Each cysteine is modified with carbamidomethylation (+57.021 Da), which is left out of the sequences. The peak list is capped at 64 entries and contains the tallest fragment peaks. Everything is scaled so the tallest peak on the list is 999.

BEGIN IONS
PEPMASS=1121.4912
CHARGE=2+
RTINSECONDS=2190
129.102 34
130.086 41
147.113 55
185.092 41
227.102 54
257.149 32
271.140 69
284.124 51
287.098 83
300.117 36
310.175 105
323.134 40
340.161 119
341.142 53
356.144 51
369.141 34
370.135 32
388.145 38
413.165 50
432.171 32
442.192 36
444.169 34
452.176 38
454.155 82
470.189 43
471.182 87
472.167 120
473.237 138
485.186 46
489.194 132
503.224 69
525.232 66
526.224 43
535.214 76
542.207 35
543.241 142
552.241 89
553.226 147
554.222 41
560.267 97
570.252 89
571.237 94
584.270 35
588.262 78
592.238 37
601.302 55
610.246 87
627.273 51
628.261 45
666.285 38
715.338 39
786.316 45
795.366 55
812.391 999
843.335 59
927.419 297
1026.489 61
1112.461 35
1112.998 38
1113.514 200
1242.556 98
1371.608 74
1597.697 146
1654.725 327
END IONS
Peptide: TTDNGVGPEEESVDPNQYYK
Match probability: 99%
Modified residues: none; Elemental formula: C95H140N24O39; Mass error: -1.4 ppm; Intensity explained: 76%; Cleavages seen: 15 of 19
Identified fragments: 812.391 is y6, 1654.725 is y14, 927.419 is y7, 1113.514 is y9, 1597.697 is y13, 473.237 is y3, 489.194 is b5, 472.167 is b5-NH3, 340.161 is internal PNQ, 310.175 is y2, 1242.556 is y10, 560.267 is a6, 571.237 is b6-NH3, 570.252 is b6-H2O, 471.182 is b5-H2O, 287.098 is internal DNG, 588.262 is b6, 1371.608 is y11, 271.140 is internal NGV, 503.224 is internal PNQY, 1026.489 is y8, 147.113 is y1, 795.366 is y6-NH3, 601.302 is y4, 227.102 is internal PE, 284.124 is internal GPE, 356.144 is internal PEE, 627.273 is b7-H2O, 413.165 is internal GPEE, 485.186 is internal PEEE, 628.261 is b7-NH3, 185.092 is b2-H2O, 130.086 is y1-NH3, 715.338 is y5, 666.285 is internal PNQYY, 388.145 is internal TDNG, 300.117 is b3-H2O, 584.270 is y4-NH3, 129.102 is y1-H2O, 432.171 is b4

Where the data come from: The sample material stems from Homo sapiens. Fragmentation mode: HCD.